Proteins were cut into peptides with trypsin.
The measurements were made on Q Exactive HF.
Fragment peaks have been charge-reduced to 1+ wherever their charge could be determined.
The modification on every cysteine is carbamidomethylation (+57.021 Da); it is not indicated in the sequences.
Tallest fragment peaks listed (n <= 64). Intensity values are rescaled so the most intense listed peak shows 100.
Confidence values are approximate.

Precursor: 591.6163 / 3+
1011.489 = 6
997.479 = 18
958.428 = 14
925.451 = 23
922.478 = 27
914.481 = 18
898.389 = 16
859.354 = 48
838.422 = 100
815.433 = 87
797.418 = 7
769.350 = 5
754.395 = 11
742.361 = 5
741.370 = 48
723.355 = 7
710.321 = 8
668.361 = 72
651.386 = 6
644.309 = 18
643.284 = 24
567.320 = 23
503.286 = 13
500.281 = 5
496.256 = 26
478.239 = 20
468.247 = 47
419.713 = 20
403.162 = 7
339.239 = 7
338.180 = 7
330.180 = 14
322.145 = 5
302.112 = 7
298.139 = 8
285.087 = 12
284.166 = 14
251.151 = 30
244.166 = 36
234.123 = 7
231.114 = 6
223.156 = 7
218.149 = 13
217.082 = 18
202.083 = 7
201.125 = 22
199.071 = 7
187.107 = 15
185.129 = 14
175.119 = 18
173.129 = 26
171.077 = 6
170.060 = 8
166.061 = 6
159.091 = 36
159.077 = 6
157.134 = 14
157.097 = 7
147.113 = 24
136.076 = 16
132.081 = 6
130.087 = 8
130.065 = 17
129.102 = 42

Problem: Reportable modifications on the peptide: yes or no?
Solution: No, none.

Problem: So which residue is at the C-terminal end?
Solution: K, that is, lysine.

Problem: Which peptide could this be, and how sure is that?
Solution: WDTVTSSASPPSWSHK (90%)

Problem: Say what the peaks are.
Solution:
ion	m/z
y1	147.113
y2	284.166
y5	644.309
y6	741.370
y7	838.422
y7++	419.713
y8	925.451
b2	302.112
b3	403.162
y1-H2O	129.102
y1-NH3	130.087
y6-H2O	723.355
immonium W	159.091

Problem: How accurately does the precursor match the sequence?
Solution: Theory gives m/z 591.6128; the error is then +5.9 ppm.

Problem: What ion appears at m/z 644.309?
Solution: The ion y5 gives the peak at m/z 644.309; it corresponds to the last 5 residues (SWSHK), charge 1+.

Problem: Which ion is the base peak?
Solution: The ion y7 gives the peak at m/z 838.422; it corresponds to the last 7 residues (PPSWSHK), charge 1+.

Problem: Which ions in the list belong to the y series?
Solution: y1, y2, y5, y6, y7 and y8.